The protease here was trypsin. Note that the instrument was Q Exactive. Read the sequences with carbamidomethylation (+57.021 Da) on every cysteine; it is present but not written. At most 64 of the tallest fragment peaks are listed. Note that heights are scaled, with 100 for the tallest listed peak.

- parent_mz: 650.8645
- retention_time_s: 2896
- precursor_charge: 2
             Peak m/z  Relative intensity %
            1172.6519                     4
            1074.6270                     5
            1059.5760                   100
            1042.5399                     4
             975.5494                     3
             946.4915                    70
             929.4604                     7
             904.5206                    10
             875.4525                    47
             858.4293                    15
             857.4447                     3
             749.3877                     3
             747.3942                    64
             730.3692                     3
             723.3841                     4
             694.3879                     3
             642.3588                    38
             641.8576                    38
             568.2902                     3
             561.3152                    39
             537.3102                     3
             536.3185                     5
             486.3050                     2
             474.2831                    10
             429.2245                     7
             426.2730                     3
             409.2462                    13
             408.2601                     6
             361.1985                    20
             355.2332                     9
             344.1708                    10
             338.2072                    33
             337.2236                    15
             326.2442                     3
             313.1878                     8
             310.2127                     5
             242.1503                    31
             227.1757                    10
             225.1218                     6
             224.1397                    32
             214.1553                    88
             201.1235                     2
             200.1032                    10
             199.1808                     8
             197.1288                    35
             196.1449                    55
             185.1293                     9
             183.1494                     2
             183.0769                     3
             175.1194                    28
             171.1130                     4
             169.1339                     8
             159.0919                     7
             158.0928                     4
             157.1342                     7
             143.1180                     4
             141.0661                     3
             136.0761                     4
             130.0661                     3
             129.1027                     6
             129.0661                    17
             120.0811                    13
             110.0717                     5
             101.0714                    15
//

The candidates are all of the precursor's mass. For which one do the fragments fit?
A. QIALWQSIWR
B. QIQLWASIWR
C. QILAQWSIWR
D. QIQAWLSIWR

C = QILAQWSIWR. Ion types: b and y; matched: 10 for A, 7 for B, 12 for C and 7 for D.

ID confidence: 99%
Peak labels: 101.0714: a1, 157.1342: int(LA-CO), 158.0928: y1-NH3, 159.0919: imm(W), 175.1194: y1, 185.1293: int(LA), 199.1808: int(IL-CO), 200.1032: int(AQ), 201.1235: int(SI), 214.1553: a2, 224.1397: b2-H2O, 225.1218: b2-NH3, 227.1757: int(IL), 242.1503: b2, 313.1878: int(LAQ), 337.2236: b3-H2O, 338.2072: b3-NH3, 344.1708: y2-NH3, 355.2332: b3, 361.1985: y2, 408.2601: b4-H2O, 409.2462: b4-NH3, 426.2730: b4, 429.2245: y6-H2O++, 474.2831: y3, 536.3185: b5-H2O, 561.3152: y4, 641.8576: parent-H2O++, 642.3588: parent-H2O++ M+1, 723.3841: b6-NH3, 730.3692: y5-NH3, 747.3942: y5, 857.4447: y6-H2O, 858.4293: y6-NH3, 875.4525: y6, 929.4604: y7-NH3, 946.4915: y7, 1042.5399: y8-NH3, 1059.5760: y8, 1172.6519: y9